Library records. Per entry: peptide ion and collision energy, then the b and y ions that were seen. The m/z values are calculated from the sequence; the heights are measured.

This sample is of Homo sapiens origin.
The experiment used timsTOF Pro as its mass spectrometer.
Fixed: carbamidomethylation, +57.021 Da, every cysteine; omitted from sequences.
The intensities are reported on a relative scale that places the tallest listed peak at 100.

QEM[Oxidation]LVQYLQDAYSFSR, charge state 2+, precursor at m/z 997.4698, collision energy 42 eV
405.144 51 b3
496.251 69 y4
518.228 50 b4
617.296 100 b5
659.315 47 y5
730.352 41 y6
745.355 12 b6
845.379 54 y7
908.418 27 b7
973.437 29 y8
1021.502 37 b8
1086.521 48 y9
1149.561 90 b9
1249.585 24 y10
1377.643 39 y11
1476.712 28 y12

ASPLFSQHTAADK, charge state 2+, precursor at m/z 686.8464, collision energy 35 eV
256.129 85 b3
262.140 23 y2
369.213 47 b4
505.262 44 y5
516.282 25 b5
603.314 37 b6
642.321 100 y6
770.379 41 y7
857.411 54 y8
868.431 16 b8
969.479 22 b9
1004.480 49 y9
1111.553 18 b11
1117.564 44 y10
1214.616 27 y11
1226.580 8 b12

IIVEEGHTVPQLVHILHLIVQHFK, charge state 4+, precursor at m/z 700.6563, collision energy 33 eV
227.175 36 b2
294.181 75 y2
326.244 49 b3
431.240 65 y3
440.232 91 b8++
489.766 29 b9++
511.301 100 y8++
559.299 41 y4
658.367 65 y5
692.914 88 y11++
742.448 82 y12++
771.451 49 y6
778.409 11 b7
911.546 80 y15++
958.541 54 b17++
978.525 37 b9
1011.604 48 y17++
1021.594 82 y8
1121.160 43 b20++
1134.678 41 y9
1173.166 25 y20++
1247.762 11 y10

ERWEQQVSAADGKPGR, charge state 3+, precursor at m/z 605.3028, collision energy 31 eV
286.151 9 b2
301.140 33 b4++
315.172 37 y6++
329.193 33 y3
350.690 31 y7++
365.169 22 b5++
386.209 64 y8++
429.199 14 b6++
429.725 29 y9++
457.288 11 y4
472.230 18 b3
478.733 27 b7++
514.310 100 y5
522.249 15 b8++
557.767 20 b9++
601.273 43 b4
629.337 42 y6
700.374 88 y7
729.331 70 b5
771.411 41 y8
857.390 40 b6
858.443 68 y9
956.458 13 b7
957.511 16 y10
1043.490 15 b8
1114.528 13 b9
1185.565 5 b10
1300.592 12 b11

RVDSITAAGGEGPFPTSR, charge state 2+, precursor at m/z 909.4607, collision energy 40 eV
371.204 100 b3
460.251 38 y4
571.320 7 b5
672.367 25 b6
704.373 38 y6
761.394 42 y7
814.442 32 b8
890.437 46 y8
928.485 20 b10
947.458 8 y9
1004.480 35 y10
1057.527 32 b11
1114.549 29 b12
1146.554 64 y12
1247.601 38 y13
1447.718 19 y15

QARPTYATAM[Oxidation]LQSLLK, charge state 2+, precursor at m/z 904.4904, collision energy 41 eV
260.197 100 y2
356.204 72 b3
373.281 60 y3
460.313 11 y4
588.372 55 y5
701.456 48 y6
717.368 42 b6
788.405 66 b7
889.453 35 b8
960.490 42 b9
1091.613 24 y10
1107.525 27 b10
1254.676 54 y11